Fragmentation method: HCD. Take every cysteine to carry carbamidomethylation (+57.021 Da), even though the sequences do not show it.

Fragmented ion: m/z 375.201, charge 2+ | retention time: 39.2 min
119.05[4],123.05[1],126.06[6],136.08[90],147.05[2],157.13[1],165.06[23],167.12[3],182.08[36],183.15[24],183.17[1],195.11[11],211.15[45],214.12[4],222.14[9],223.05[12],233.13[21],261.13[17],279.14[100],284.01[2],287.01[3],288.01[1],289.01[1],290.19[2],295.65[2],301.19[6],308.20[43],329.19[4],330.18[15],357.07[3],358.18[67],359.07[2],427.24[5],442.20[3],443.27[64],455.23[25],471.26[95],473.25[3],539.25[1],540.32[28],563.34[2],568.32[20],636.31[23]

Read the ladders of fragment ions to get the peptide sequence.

The neutral mass is 748.387 Da for the 2+ precursor at m/z 375.201.

We read the y series from the C-terminus, starting from water plus a proton (19.018):
y1 182.08: +163.06 = Y
y2 279.14: +97.06 = P
y3 442.20: +163.06 = Y
y4 539.25: +97.05 = P
y5 636.31: +97.06 = P
Gap between the last y ion and the whole peptide (MH+): 113.08 = L/I

The b series goes from the N-terminus, and its starting value is a proton (1.007):
b2 211.15: +210.14 = possibly L/I + P (order not shown)
b3 308.20: +97.05 = P
b4 471.26: +163.06 = Y
b5 568.32: +97.06 = P
MH+ minus water minus the last b ion: 163.06 = Y

The spectrum is assigned to LPPYPY, calculated mass 748.380 Da. These steps cannot tell L from I.

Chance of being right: 0.95
Fragment assignments: 136.08 (Imm-Y); 167.12 (internal PP-CO); 182.08 (y1); 183.15 (a2); 195.11 (internal PP); 211.15 (b2); 261.13 (y2-H2O); 279.14 (y2); 290.19 (b3-H2O); 308.20 (b3); 358.18 (internal PPY); 442.20 (y3); 443.27 (a4); 455.23 (internal PPYP); 471.26 (b4); 539.25 (y4); 540.32 (a5); 568.32 (b5); 636.31 (y5)